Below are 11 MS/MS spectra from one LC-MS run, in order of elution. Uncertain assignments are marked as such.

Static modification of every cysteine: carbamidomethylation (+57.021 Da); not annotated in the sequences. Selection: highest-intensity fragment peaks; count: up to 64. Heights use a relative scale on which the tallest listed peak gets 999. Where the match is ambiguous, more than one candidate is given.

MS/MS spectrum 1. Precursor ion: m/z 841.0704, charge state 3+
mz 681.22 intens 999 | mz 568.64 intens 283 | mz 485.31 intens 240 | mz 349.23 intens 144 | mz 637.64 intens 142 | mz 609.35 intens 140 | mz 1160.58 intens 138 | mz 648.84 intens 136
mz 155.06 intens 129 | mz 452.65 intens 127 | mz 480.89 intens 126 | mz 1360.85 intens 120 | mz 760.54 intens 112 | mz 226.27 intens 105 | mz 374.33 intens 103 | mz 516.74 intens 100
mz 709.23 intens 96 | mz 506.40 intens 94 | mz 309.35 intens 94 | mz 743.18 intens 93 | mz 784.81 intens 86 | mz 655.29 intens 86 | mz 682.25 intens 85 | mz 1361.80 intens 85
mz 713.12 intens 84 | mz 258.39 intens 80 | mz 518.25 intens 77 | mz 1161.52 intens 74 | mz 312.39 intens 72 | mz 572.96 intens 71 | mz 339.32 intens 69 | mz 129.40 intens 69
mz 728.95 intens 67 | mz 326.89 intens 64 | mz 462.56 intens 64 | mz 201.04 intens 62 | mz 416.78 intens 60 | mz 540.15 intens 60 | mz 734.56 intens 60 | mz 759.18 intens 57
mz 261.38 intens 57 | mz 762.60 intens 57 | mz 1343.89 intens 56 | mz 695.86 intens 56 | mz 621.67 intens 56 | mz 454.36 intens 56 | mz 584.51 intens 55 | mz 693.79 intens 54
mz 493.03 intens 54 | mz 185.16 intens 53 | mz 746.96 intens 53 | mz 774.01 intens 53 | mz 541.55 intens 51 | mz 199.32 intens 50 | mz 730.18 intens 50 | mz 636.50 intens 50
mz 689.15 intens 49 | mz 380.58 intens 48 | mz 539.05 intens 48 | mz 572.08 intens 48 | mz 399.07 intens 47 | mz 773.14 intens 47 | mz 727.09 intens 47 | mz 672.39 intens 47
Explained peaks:
  349.23 y3+
  609.35 y5+
  568.64 y11++
  1360.85 y14+
  681.22 y14++
  540.15 y17+++
  709.23 y24+++
  760.54 y26+++
  185.16 b2+
  339.32 b4+
  516.74 b14++
  1160.58 b15+
  648.84 b17-H2O++
  1161.52 b15+ M+1
  1361.80 y14+ M+1
Peptide call: SPGPGPGPGAGAGAEPGATGGSSHFISSR via the M+1 peak
Estimated probability: 0.90
Molecular formula: C106H162N34O38
Intensity explained: 42%
Backbone bonds with an ion: 10 of 28
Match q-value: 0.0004
From protein: ATPase family, AAA domain containing 2B (Atad2b, E9Q166)
Location: 16-44
Precursor neutral mass: 2520.189 Da (M+1 peak)

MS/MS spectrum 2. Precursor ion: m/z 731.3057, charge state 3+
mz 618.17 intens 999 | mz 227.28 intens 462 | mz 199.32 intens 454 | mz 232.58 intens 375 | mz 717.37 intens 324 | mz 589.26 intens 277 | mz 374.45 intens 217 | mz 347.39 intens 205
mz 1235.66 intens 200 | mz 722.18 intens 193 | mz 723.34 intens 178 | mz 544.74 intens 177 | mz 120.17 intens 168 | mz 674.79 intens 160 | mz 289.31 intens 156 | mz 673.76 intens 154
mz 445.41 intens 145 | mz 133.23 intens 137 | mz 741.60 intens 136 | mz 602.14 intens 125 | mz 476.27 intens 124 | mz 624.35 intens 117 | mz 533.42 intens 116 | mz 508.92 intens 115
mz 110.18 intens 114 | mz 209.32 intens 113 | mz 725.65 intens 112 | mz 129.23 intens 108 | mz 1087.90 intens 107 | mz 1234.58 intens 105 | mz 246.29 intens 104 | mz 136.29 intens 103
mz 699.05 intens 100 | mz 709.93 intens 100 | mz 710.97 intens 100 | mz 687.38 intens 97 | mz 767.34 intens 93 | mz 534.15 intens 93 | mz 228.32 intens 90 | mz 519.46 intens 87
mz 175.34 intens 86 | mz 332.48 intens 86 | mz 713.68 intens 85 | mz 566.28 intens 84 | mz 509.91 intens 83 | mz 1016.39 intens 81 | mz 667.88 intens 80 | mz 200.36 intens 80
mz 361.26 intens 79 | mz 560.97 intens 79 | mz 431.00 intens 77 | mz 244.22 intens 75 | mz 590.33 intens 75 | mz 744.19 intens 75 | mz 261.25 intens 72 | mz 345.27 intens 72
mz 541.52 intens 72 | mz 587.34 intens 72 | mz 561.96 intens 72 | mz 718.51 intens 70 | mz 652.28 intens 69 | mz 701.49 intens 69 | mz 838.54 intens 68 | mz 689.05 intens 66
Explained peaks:
  652.28 y10++
  602.14 b10++
  710.97 b12++
  624.35 y5-NH3+
  767.34 b13-H2O++
  566.28 y14+++ or b5-H2O+
  725.65 parent-H2O+++
  136.29 immonium Y
Peptide call: SMMM[+15.9949]SYAAER[+28.0313]SMMSSYER
Estimated probability: 0.20
Alternative assignments: SMM[+15.9949]MSYAAER[+28.0313]SMMSSYER, probability 0.10; another sequence or form, probability 0.70
Precursor neutral mass: 2190.895 Da

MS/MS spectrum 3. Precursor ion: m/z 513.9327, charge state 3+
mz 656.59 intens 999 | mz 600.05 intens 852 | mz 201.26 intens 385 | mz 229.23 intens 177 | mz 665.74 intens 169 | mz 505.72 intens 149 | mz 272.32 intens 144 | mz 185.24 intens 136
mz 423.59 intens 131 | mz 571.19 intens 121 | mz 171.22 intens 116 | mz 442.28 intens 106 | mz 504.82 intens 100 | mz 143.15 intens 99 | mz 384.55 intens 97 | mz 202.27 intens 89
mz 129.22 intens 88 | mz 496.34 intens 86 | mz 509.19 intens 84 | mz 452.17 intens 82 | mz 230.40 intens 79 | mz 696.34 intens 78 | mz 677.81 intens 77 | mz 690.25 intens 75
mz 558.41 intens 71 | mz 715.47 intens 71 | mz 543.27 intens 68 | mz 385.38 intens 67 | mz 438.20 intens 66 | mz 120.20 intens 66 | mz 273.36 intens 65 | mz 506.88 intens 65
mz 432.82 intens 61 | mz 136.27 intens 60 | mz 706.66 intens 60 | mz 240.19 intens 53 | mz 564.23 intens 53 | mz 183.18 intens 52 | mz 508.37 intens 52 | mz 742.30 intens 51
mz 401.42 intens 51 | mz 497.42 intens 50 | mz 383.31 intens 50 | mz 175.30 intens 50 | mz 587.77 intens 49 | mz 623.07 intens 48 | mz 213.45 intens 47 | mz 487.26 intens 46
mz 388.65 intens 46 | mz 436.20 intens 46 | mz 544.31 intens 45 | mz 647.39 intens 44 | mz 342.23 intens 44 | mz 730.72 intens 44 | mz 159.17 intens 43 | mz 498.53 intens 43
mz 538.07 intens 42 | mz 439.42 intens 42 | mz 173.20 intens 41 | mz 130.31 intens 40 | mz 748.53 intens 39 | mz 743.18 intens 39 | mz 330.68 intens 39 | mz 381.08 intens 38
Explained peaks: no assignments
Peptide call: none found
Precursor neutral mass: 1538.776 Da

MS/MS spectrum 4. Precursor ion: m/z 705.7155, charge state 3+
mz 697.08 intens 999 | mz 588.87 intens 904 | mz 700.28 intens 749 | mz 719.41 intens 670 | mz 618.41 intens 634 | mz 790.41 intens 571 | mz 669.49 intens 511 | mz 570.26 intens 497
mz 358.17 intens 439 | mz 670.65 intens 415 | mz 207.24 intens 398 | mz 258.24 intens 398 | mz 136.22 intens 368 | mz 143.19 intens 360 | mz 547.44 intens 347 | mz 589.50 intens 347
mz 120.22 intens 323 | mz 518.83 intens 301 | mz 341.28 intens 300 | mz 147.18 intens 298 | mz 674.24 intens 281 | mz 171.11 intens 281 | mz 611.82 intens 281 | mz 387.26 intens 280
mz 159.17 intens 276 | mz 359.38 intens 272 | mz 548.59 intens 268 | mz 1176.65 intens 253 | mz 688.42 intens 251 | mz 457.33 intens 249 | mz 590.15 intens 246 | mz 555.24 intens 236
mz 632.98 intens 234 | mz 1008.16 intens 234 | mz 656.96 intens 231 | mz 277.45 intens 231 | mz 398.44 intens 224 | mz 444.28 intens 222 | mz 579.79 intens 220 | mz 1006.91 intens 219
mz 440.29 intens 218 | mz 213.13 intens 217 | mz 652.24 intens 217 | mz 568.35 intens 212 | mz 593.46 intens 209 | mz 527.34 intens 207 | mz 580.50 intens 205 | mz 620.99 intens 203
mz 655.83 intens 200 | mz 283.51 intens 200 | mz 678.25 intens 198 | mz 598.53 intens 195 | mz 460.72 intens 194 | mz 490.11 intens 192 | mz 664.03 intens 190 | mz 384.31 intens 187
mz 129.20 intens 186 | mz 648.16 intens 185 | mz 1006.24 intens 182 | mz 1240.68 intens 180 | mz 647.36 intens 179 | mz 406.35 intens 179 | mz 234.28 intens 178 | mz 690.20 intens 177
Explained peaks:
  147.18 y1+
  234.28 y2+
  406.35 y4+
  1176.65 y11+
  588.87 y11++
  674.24 y13++
  358.17 b3+
  457.33 b4+
  570.26 b5+
  669.49 b6+
  518.83 b10++
  611.82 b12++
  440.29 b4-NH3+
  159.17 a2+
Peptide call: SVK[+43.0058]VIVVGNPANTNCLTASK
Estimated probability: 0.90
Molecular formula: C89H155N27O30S
Precursor mass error: +4.4 ppm
Intensity explained: 25%
Backbone bonds with an ion: 11 of 19
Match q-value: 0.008
From protein: Malate dehydrogenase, cytoplasmic (Mdh1, P14152)
Location: 123-142
Precursor neutral mass: 2114.125 Da

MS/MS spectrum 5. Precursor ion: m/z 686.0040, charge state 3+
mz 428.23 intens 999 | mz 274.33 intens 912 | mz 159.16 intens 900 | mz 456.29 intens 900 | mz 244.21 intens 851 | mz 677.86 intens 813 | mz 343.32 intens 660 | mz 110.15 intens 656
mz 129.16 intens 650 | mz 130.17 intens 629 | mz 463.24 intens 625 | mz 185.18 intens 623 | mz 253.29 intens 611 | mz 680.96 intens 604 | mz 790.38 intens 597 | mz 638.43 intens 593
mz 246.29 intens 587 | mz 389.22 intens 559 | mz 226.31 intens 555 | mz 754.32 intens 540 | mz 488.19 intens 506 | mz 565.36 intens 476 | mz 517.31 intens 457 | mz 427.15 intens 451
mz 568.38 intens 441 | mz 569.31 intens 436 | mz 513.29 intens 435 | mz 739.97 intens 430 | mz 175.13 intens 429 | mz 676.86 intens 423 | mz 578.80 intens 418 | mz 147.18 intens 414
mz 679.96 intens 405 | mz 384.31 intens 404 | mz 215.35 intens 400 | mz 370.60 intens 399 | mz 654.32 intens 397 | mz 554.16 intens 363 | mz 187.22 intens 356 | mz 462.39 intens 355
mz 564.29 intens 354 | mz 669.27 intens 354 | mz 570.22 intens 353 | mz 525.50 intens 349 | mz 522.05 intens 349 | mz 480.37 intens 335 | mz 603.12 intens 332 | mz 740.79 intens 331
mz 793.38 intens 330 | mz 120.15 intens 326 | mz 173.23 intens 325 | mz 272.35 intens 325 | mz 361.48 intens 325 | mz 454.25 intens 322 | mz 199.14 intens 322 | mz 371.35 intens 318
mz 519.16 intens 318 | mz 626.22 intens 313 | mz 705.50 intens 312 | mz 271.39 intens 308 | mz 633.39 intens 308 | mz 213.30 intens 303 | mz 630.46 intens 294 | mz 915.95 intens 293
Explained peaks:
  175.13 y1+
  274.33 y2+
  389.22 y3+
  517.31 y4+
  630.46 y5+
  790.38 y6+
  213.30 b3++
  626.22 b5+
  633.39 b11++
  679.96 parent-H2O+++
  110.15 immonium H
  159.16 immonium W
Peptide call: HTWSNNLAVLECLQDVR via the M+1 peak
Estimated probability: 0.65
Alternative assignments: HTWSNN[+0.9840]LAVLECLQDVR, probability 0.10; another sequence or form, probability 0.25
Precursor neutral mass: 2054.990 Da (M+1 peak)

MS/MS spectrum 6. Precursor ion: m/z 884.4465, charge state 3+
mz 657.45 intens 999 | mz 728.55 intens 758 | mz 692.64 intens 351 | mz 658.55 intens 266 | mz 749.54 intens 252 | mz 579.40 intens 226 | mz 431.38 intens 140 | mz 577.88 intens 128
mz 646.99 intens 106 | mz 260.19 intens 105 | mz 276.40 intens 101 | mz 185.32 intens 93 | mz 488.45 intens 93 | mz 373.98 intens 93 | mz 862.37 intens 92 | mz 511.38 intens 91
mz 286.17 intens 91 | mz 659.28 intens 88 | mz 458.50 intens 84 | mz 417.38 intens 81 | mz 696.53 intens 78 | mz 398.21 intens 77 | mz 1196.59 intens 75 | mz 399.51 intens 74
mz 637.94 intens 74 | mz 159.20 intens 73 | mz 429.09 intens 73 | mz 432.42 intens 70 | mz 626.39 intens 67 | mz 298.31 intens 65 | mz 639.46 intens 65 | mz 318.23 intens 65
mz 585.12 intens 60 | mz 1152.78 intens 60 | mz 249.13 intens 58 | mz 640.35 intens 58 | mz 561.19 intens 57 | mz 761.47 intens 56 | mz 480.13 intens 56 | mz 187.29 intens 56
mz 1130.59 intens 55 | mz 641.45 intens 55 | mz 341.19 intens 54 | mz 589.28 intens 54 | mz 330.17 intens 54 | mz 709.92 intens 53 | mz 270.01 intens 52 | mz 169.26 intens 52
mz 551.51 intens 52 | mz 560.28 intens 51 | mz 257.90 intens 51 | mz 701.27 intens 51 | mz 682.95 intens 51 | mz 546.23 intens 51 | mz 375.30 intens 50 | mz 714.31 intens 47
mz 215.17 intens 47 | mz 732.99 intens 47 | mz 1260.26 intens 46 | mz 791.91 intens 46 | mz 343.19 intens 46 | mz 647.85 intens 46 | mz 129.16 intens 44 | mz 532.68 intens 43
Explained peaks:
  260.19 y2+
  560.28 y5+
  657.45 y6+
  728.55 y7+
  579.40 b5+
  692.64 b6+
  749.54 b7+
  375.30 b7++
  862.37 b8+
  488.45 b9++
  646.99 b12++
  696.53 b13++
  129.16 y1-H2O+
  639.46 y6-H2O+
  658.55 y6+ M+1
Peptide call: HNVEVLGILSDDVETDSVAPGENLK via the M+1 peak
Estimated probability: 0.85
Alternative assignments: another sequence or form, probability 0.15
Molecular formula: C113H184N30O43
Intensity explained: 52%
Backbone bonds with an ion: 11 of 24
From protein: Eukaryotic peptide chain release factor GTP-binding subunit ERF3A (Gspt1, Q8R050)
Location: 476-500
Precursor neutral mass: 2650.318 Da (M+1 peak)

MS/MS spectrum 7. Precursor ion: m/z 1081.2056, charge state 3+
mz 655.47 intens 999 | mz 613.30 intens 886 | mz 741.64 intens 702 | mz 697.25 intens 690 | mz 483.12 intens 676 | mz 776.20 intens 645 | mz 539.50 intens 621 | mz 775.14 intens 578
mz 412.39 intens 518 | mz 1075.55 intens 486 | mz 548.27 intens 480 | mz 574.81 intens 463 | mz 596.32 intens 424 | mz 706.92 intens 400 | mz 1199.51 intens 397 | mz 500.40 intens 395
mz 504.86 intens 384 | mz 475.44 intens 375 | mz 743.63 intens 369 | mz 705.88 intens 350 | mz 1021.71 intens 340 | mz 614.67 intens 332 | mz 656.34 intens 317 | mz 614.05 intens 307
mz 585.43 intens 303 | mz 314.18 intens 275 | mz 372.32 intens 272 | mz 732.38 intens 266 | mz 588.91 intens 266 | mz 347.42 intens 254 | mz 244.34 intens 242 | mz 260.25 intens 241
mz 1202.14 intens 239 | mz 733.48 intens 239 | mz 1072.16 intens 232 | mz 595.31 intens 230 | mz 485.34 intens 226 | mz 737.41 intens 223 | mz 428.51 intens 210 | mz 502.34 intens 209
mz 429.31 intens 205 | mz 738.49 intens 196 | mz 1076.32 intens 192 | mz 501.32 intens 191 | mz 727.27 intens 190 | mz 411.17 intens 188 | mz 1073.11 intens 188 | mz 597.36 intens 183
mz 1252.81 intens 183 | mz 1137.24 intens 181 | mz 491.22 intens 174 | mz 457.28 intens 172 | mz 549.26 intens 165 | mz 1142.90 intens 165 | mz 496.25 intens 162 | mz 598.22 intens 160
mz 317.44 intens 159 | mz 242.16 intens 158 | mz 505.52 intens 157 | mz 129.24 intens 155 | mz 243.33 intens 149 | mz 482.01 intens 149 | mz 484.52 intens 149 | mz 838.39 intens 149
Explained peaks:
  260.25 y2+
  347.42 y3+
  475.44 y4+
  574.81 y5+
  737.41 y6+
  838.39 y7+
  244.34 b2+
  614.67 b5+
  743.63 b6+
  504.86 b8++
  655.47 b11++
  705.88 b12++
  741.64 b13++
  1021.71 b19++
  1072.16 b20++
  1202.14 b22++
  1252.81 b23++
  129.24 y1-H2O+
  776.20 b14-H2O++
  372.32 b3+ or b6++
Peptide call: SRQELEQHSVDTASTSDAVTFITYVQSLK via the M+1 peak
Estimated probability: 0.90
Molecular formula: C139H222N38O51
Intensity explained: 35%
Backbone bonds with an ion: 15 of 28
From protein: Cytoplasmic dynein 1 heavy chain 1 (Dync1h1, Q9JHU4)
Location: 1147-1175
Precursor neutral mass: 3240.595 Da (M+1 peak)

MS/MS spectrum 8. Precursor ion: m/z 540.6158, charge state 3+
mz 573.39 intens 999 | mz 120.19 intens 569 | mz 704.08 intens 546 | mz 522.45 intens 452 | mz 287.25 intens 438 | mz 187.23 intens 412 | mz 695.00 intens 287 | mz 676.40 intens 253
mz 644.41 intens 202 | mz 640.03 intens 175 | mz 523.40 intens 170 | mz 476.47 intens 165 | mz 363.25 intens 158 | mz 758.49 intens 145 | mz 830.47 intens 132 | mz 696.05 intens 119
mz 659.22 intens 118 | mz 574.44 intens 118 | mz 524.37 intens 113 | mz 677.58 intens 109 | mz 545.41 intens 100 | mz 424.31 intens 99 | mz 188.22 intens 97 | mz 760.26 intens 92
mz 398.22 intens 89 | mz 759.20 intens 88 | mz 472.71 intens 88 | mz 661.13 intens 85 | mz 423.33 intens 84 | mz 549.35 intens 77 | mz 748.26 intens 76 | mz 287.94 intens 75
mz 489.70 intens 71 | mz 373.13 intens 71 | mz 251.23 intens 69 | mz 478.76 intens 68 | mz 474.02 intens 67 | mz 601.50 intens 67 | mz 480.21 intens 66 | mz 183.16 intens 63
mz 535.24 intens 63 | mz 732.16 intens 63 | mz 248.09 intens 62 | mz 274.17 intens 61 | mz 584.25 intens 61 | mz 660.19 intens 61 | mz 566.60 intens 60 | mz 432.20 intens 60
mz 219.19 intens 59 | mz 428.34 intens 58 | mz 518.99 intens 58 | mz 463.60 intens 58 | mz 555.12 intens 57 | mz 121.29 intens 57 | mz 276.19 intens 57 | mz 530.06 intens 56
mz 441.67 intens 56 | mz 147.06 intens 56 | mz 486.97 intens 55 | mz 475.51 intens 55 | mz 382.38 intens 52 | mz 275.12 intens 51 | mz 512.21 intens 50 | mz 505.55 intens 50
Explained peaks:
  147.06 y1+
  276.19 y2+
  661.13 y6+
  423.33 y8++
  274.17 b2+
  373.13 b3+
  187.23 b3++
  573.39 b11++
  644.41 y6-NH3+ or b6-H2O+
Peptide call: SWVN[+0.9840]SSLLASVQAEK
Estimated probability: 0.55
Alternative assignments: another sequence or form, probability 0.45
Precursor neutral mass: 1618.826 Da

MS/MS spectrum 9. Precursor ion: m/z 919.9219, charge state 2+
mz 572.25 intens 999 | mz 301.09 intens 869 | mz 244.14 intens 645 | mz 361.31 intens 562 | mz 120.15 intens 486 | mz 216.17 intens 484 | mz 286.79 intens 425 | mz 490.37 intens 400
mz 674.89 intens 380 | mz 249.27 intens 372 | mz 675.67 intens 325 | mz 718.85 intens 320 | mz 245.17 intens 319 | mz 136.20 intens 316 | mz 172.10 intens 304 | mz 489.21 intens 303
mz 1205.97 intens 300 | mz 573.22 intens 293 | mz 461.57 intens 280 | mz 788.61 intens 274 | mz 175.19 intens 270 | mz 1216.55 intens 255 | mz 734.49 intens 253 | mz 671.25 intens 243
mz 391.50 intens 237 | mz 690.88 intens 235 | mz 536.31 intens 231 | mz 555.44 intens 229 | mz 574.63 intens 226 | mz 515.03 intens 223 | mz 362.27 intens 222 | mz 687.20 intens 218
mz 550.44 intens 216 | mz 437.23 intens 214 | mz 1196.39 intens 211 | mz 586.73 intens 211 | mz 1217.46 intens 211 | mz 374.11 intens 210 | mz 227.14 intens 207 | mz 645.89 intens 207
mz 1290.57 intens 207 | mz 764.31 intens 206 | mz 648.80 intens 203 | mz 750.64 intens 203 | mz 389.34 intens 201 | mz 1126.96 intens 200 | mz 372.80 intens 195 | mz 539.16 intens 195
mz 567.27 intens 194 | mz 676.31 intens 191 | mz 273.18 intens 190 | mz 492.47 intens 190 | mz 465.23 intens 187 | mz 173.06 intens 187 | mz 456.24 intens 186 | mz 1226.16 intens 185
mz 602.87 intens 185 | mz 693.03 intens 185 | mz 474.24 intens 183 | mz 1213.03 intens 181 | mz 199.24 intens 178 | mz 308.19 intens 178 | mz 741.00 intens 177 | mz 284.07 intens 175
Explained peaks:
  175.19 y1+
  489.21 b4+
  301.09 a3+
  120.15 immonium F
Peptide call: DGRCNIEFGNVDAQSR via the M+1 peak
Estimated probability: 0.25
Alternative assignments: another sequence or form, probability 0.75
Precursor neutral mass: 1837.829 Da (M+1 peak)

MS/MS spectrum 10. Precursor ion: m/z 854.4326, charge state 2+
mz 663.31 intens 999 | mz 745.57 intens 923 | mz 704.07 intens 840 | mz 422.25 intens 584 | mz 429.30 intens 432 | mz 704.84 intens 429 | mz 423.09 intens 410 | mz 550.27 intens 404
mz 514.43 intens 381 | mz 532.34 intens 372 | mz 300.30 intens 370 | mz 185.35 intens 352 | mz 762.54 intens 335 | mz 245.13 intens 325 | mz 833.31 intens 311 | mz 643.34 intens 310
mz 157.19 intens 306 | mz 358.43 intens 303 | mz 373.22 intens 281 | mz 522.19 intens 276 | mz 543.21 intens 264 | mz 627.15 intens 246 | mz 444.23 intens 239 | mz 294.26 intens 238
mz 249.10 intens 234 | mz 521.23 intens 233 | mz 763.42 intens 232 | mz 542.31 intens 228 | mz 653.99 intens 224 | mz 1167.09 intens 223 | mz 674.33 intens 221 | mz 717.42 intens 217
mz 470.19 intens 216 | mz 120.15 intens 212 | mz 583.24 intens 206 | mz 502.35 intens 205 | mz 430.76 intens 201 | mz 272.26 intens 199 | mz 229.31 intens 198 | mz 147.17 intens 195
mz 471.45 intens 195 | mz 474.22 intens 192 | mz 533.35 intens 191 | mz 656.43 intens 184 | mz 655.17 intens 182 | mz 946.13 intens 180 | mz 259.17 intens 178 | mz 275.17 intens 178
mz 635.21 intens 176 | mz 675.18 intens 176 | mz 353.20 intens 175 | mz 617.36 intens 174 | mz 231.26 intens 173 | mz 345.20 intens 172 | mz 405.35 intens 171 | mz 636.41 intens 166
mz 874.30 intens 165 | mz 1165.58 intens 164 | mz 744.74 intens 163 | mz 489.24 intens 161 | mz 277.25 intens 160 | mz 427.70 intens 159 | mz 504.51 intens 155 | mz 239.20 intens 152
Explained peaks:
  147.17 y1+
  275.17 y2+
  422.25 y3+
  521.23 y4+
  1165.58 y10+
  185.35 b2+
  300.30 b3+
  429.30 b4+
  542.31 b5+
  405.35 y3-NH3+
  157.19 a2+
  272.26 a3+
  514.43 a5+
  120.15 immonium F
Peptide call: ALDELMDGDIIVFQK via the M+1 peak
Estimated probability: 0.60
Alternative assignments: ALDELMDGDIIVFQ[+0.9840]K, probability 0.10; another sequence or form, probability 0.30
Precursor neutral mass: 1706.851 Da (M+1 peak)

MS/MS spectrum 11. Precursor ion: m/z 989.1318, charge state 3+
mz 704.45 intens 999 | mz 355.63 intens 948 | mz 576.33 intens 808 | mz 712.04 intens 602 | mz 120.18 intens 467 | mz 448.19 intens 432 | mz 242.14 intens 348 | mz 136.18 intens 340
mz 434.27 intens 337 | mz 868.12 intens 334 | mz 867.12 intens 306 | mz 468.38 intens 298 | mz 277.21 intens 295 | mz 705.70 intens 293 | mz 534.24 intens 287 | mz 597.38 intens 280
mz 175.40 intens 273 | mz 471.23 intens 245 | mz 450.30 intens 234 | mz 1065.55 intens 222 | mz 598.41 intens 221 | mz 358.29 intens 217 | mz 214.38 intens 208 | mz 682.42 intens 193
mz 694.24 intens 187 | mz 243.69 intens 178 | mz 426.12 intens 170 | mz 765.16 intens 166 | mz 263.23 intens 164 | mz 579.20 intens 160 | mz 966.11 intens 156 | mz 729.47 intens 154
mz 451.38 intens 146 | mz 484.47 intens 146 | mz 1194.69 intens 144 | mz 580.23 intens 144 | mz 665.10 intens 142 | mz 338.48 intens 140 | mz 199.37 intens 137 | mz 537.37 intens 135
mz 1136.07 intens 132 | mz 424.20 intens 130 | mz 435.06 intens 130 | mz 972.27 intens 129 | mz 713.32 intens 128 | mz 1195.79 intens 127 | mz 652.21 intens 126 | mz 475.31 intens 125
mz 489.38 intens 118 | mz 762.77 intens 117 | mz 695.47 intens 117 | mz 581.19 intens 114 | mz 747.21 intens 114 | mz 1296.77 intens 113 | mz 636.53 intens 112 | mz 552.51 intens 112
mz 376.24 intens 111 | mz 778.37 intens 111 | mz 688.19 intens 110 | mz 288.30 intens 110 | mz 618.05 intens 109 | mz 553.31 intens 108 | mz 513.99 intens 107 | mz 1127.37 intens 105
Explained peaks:
  288.30 y2+
  448.19 y3+
  576.33 y4+
  704.45 y5+
  867.12 y6+
  434.27 y6++
  1065.55 y8+
  1194.69 y9+
  1127.37 y18++
  242.14 b2+
  468.38 b4+
  597.38 b5+
  1296.77 y21-H2O++
  450.30 b4-H2O+
  120.18 immonium F
  136.18 immonium Y
  1195.79 y9+ M+1
Peptide call: QLIIEDPYYGNDSDFEVVYQQCLR via the M+1 peak
Estimated probability: 0.85
Alternative assignments: another sequence or form, probability 0.15
Molecular formula: C132H194N32O44S
Intensity explained: 39%
Backbone bonds with an ion: 11 of 23
From protein: Low molecular weight phosphotyrosine protein phosphatase (Acp1, Q9D358)
Location: 125-148
Precursor neutral mass: 2964.374 Da (M+1 peak)

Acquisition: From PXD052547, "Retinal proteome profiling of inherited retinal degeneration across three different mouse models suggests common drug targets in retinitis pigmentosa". Sample organism: Mus musculus. Sample conditions: material: retina; genotype: RhoP23H/WT heterozygous; health: retinitis pigmentosa model (autosomal dominant). Proteolysis was carried out with trypsin. MS2 spectra: HCD, acquired on Orbitrap Fusion Lumos. Low-resolution MS/MS; allow 0.5 m/z on fragment masses.